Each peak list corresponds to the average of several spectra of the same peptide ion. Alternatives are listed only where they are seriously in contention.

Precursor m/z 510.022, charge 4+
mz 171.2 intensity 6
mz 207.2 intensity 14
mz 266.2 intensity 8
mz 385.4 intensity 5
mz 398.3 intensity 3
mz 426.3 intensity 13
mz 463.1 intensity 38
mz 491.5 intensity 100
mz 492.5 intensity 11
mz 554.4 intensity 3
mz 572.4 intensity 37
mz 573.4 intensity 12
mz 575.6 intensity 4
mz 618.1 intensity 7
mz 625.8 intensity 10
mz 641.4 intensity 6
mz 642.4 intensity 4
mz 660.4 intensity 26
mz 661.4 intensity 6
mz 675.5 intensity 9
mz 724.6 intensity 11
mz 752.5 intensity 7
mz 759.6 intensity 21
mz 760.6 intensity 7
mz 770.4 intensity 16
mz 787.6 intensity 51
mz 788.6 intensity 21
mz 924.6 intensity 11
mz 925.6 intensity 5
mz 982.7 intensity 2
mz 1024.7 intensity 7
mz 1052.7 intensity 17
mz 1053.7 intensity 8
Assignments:
572.4 → y4
787.6 → b7
924.6 → b8 +H
463.1 → b8++
491.5 → b9++ +G
1052.7 → b10 +A
575.6 → b11++ +P
554.4 → y4-H2O
641.4 → y5-H2O
770.4 → y6-NH3
724.6 → b14-H2O++
759.6 → a7
625.8 → y11++ or b12++
573.4 → y4 isotope
788.6 → b7 isotope
925.6 → b8 isotope
1053.7 → b10 isotope
Leading candidate: RGTIVFLHGAPTQSFSYR
Reliability: highly likely, 90%
Lower-ranked matches: none found
Monoisotopic mass: 2036.0592 Da
Matched intensity: 73%
Bonds covered: 6 of 17
Order taken from the database: R1-L7, T12-S14, F15-R18

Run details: This sample is of Zea mays origin. Ions fragmented via HCD. Low-resolution MS/MS; allow 0.5 m/z on fragment masses.